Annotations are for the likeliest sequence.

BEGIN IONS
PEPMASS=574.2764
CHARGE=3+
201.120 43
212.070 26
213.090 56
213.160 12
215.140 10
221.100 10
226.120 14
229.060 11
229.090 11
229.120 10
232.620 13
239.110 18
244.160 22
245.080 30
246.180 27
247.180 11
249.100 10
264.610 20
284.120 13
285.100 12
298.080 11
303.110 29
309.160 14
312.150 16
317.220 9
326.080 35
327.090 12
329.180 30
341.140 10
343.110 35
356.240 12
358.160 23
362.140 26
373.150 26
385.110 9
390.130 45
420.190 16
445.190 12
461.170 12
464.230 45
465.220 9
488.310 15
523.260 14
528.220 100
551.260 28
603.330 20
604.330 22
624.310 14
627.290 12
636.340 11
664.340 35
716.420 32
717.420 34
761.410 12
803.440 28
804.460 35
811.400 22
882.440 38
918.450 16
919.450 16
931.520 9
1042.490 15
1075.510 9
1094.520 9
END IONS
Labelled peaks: 264.610 y4++, 284.120 internal APD, 285.100 y2-H2O, 303.110 y2, 373.150 internal PQM(ox), 420.190 y7++, 523.260 a6, 528.220 y4, 551.260 b6, 627.290 y5, 636.340 a7, 664.340 b7, 811.400 b8, 882.440 b9, 1094.520 b11
Interpretation: GGAEVHIFAPDVPQM(ox)H (85%) or something else (15%)
PTMs: oxidation on M15
Calculated mass: 1719.8039 Da
Explained intensity: 28%
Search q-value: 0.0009
Cleavage: one end was not made by the enzyme
Order not fixed by the main ion series: G1-H6, P10-D11, P13-Q14, M15-H16

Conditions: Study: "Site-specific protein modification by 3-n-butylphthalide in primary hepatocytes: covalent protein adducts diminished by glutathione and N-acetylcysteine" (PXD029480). The sample under study is from Rattus norvegicus. enzyme=trypsin. The instrument in this experiment was Q Exactive HF-X.